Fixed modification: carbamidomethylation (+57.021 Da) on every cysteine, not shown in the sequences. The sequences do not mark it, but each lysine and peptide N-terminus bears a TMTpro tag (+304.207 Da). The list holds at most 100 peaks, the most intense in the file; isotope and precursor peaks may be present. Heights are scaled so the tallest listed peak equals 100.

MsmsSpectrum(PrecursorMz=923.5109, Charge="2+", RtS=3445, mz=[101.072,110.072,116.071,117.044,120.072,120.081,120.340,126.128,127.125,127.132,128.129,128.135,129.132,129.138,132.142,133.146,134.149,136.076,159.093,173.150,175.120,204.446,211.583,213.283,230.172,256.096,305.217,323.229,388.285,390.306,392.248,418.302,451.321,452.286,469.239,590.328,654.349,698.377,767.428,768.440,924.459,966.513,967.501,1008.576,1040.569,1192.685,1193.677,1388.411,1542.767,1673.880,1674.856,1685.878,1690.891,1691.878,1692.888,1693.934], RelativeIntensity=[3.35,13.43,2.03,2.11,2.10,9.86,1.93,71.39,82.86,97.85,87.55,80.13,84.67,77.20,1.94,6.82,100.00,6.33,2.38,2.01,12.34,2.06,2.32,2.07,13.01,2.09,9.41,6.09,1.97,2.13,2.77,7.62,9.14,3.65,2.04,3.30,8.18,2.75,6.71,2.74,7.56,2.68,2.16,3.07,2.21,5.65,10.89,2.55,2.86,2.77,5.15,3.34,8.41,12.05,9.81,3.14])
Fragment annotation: 175.120 -> y1, 590.328 -> y5, 966.513 -> y8, 1192.685 -> y10, 452.286 -> b1, 654.349 -> b3, 767.428 -> b4, 1008.576 -> b6, 101.072 -> Imm-Q, 120.081 -> Imm-F, 305.217 -> tag ion, 126.128 -> tag reporter, 127.125 -> tag reporter, 127.132 -> tag reporter, 128.129 -> tag reporter, 128.135 -> tag reporter, 129.132 -> tag reporter, 129.138 -> tag reporter, 132.142 -> tag reporter, 133.146 -> tag reporter, 134.149 -> tag reporter
Candidate sequences:
1) FSDLLQFTTQVSR (0.99)
Formula: C77[13C]7H133N19[15N]2O25; Precursor error: +6.2 ppm; Backbone bonds with an ion: 7 of 12; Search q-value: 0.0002; Neutral mass: 1845.007 Da; Order not shown by the fragments: S2-D3, F7-T8, T9-S12

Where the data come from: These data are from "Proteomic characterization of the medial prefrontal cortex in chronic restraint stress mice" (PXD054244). Sample organism: Mus musculus. Chronic restraint stress was used to model depression in mice, and proteins of the medial prefrontal cortex were compared between stressed and control mice by TMT-labelled quantitative proteomics. Differential proteins were analysed for functional enrichment, pointing to synaptic function, autophagy and Wnt2b/beta-catenin signalling. The proteins underwent trypsin digestion. Analysis was carried out on Orbitrap Fusion Lumos.